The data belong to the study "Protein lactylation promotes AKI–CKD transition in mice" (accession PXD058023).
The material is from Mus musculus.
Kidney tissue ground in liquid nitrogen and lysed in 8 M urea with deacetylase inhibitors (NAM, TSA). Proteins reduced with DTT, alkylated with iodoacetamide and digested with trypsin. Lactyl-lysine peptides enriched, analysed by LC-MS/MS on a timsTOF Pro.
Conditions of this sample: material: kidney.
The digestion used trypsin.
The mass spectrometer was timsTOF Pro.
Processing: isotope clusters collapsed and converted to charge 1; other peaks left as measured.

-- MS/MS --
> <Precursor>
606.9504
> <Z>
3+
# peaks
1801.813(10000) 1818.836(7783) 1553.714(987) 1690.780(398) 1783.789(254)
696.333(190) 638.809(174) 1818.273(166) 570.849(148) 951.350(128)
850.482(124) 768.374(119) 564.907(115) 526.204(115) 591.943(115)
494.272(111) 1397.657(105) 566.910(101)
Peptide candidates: {"QHYNC[Carbamidomethyl]EHSK[hydroxyisobutyryl]INFR": "less likely, 35%"}
Measured neutral mass: 1817.829 Da
Peak assignments: 850.482 = y_6, 494.272 = y_7(2+), 638.809 = y_9(2+), 1553.714 = y_11, 1690.780 = y_12, 526.204 = b_4-17, 951.350 = b_7-18, 1818.836 = p